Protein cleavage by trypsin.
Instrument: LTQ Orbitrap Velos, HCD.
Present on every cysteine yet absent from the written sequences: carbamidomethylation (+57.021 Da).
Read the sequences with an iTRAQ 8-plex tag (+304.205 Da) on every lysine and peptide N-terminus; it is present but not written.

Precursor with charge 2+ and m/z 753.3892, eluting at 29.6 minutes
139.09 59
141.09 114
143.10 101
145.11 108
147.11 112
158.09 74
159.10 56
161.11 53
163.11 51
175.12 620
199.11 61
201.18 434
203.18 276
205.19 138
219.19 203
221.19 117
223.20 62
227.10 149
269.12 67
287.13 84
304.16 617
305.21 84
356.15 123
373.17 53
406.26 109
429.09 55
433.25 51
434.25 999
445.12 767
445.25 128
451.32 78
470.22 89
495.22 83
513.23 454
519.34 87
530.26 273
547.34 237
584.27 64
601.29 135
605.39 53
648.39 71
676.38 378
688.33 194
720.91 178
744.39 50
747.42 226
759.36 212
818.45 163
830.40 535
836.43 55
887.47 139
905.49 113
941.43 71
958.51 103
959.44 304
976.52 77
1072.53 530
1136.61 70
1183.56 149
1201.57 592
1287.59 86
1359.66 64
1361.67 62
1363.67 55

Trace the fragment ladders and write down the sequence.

In neutral form, the 2+ precursor at m/z 753.3892 has a mass of 1504.764 Da.

y ions, from the C-terminus, starting at water plus a proton (19.018):
y1 175.12: +156.10 = R
y2 304.16: +129.04 = E
y4 530.26: +226.10 = possibly E + P
y5 601.29: +71.03 = A
y6 688.33: +87.04 = S
y7 759.36: +71.03 = A
y8 830.40: +71.04 = A
y9 959.44: +129.04 = E
y10 1072.53: +113.09 = L/I
End of the y ladder to MH+: 433.24 = E with the terminal +304.21

b series | from N-terminus | start H+ (1.007):
b1 434.25: +433.24 = E with the terminal +304.21
b2 547.34: +113.09 = L/I
b3 676.38: +129.04 = E
b4 747.42: +71.04 = A
b5 818.45: +71.03 = A
b6 905.49: +87.04 = S
b7 976.52: +71.03 = A

Result: ELEAASA[226.10]ER, incomplete where a mass is shown. L stands for leucine or isoleucine, which have the same mass.

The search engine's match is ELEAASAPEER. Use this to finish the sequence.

PE weighs 226.095, for the gap of 226.10.
Peptide mass: 1504.768 Da (calculated).

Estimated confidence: 0.99
What each peak is: 158.09 [y1-NH3], 175.12 [y1], 199.11 [int(PE-CO)], 227.10 [int(PE)], 287.13 [y2-NH3], 304.16 [y2], 305.21 [whole tag], 356.15 [int(PEE)], 406.26 [a1], 434.25 [b1], 513.23 [y4-NH3], 519.34 [a2], 530.26 [y4], 547.34 [b2], 584.27 [y5-NH3], 601.29 [y5], 648.39 [a3], 676.38 [b3], 688.33 [y6], 744.39 [precursor-H2O 2+], 747.42 [b4], 759.36 [y7], 818.45 [b5], 830.40 [y8], 887.47 [b6-H2O], 905.49 [b6], 941.43 [y9-H2O], 958.51 [b7-H2O], 959.44 [y9], 976.52 [b7], 1072.53 [y10]